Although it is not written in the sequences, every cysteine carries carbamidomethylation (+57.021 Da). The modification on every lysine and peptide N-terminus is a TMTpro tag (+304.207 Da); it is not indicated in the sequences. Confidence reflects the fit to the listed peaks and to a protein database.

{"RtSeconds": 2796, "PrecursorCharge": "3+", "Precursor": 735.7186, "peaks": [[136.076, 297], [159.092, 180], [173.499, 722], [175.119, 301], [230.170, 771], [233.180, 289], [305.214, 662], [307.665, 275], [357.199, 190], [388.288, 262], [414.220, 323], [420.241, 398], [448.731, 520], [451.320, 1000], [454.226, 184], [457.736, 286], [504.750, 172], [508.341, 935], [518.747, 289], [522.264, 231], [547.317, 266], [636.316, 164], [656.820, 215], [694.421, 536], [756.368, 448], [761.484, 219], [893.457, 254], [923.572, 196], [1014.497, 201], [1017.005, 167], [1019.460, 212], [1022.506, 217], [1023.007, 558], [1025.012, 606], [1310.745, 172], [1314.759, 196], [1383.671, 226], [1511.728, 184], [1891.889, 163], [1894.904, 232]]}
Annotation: 451.320 y1, 508.341 y2, 305.214 intact tag, 694.421 y3, 756.368 b10 2+, 420.241 b1, 136.076 imm. Y, 518.747 b6 2+, 893.457 y12 2+, 1383.671 b9, 656.820 b8 2+, 1019.460 b6-NH3, 454.226 b5 2+, 1511.728 b10, 159.092 imm. W, 636.316 b3
Peptide: DSERDELYAQWGK (99%)
Mods: only the fixed ones
Monoisotopic mass: 2204.1359 Da
Intensity explained: 45%
Cleavages seen: 9 of 12
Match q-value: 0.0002
From protein: BUD13 homolog (Bud13, Q4QQU1)
Residues the ladder does not order: S2-E3, R4-D5, L7-Y8

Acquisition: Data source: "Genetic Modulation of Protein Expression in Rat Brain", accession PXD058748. Species of origin: Rattus norvegicus. Proteins were digested with trypsin. Instrument: Orbitrap Fusion, HCD.